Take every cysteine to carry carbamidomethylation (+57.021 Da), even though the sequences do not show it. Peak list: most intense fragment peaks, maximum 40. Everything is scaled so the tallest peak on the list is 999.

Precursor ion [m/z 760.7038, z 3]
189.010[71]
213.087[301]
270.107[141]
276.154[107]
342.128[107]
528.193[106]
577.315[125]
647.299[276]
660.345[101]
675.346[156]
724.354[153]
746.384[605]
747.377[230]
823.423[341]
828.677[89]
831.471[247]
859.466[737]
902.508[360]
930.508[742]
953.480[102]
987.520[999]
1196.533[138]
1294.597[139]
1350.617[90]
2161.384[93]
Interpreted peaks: 276.154 = y2 +EK | 577.315 = y5 +STL | 724.354 = y6 +M[+15.9949] | 823.423 = y7 +V | 1196.533 = y10 +DEE | 647.299 = y11++ +P | 1350.617 = y12 +G | 675.346 = b5 | 746.384 = b6 +A | 859.466 = b7 +L | 930.508 = b8 +A | 987.520 = b9 +G | 831.471 = a7 | 902.508 = a8 | 213.087 = PD internal | 270.107 = GPD internal | 342.128 = PDE internal
Peptide call: LRFEEALAGPDEEVM[+15.9949]STLEK (confident, 99%)
Mods: oxidation on M15
Molecular formula: C98H158N24O36S
Theoretical neutral mass: 2279.0991 Da
Precursor mass error: -4.2 ppm
Explained intensity: 86%
Taxon: Chlamydomonas reinhardtii
Order not fixed by the main ion series: L1-E5, D11-E13, S16-L18, E19-K20

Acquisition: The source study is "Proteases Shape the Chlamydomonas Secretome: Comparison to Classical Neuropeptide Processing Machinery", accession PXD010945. organism=Chlamydomonas reinhardtii. Experimental condition: material: soluble secretome of mating gametes; extract: SDS-PAGE gel slice, tryptic digest. The digestion used trypsin. Acquisition instrument: Orbitrap Fusion.